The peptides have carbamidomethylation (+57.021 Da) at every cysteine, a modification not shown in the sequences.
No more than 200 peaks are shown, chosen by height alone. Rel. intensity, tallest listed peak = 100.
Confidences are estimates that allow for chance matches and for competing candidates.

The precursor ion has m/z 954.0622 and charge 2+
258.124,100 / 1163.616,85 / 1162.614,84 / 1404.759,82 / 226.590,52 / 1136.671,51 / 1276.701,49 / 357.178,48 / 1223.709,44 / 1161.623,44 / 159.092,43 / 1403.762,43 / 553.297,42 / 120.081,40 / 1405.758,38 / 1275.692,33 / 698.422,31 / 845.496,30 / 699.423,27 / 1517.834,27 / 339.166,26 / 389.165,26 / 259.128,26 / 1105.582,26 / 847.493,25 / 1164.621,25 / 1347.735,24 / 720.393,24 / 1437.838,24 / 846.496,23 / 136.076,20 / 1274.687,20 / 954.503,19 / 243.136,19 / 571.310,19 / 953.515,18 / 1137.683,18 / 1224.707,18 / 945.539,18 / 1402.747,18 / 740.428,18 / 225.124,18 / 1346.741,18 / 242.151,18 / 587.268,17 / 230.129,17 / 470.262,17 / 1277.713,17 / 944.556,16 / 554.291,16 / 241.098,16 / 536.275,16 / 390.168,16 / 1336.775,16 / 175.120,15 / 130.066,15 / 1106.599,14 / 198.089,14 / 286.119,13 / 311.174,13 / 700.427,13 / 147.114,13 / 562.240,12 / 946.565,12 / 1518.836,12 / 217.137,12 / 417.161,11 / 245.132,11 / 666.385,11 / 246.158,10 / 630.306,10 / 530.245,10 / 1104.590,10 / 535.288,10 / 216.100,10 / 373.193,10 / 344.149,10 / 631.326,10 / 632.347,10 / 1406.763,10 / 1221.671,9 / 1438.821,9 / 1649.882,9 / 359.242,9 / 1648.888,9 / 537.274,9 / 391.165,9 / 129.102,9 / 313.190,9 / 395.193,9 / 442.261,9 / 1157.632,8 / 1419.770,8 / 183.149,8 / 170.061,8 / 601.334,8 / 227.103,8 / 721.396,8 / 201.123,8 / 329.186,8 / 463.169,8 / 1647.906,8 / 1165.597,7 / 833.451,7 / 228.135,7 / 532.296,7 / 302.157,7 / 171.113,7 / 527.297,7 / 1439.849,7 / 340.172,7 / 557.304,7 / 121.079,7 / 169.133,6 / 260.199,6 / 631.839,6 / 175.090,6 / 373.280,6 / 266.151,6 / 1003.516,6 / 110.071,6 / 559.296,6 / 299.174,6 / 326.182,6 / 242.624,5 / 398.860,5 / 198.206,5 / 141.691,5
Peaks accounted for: y1 147.114, y2 260.199, y3 373.280, y6 740.428, y10 1136.671, y11 1223.709, y12 1336.775, y13 1437.838, b2 243.136, b3 357.178, b4 470.262, b5 571.310, b15 1647.906, y1-H2O 129.102, b2-H2O 225.124, b3-H2O 339.166, b5-H2O 553.297, b5-NH3 554.291, b6-H2O 666.385, a3 329.186, parent-NH3(2+) 945.539, PSVIFG internal 601.334, immonium F 120.081, immonium Y 136.076, b3-H2O+i 340.172, y10+i 1137.683, y11+i 1224.707
Candidate peptides:
#1 [Formyl]-ITNLTLSPSVIFGYLLK	probable, 90%
Modifications: formylation on the N-terminus | Source protein: Photosystem II CP43 reaction center protein (psbC, P56778) | Protein's organism: Arabidopsis thaliana | Neutral mass: 1906.110 Da | Order not fixed by the main ion series: I1-T2, P8-I11, F12-Y14

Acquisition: Sample organism: Arabidopsis thaliana. The sample: strain: Col-0; genotype: wild type; treatment: 15N metabolic labelling. Enzyme: trypsin. Instrument: Orbitrap Exploris 240; fragmentation: HCD.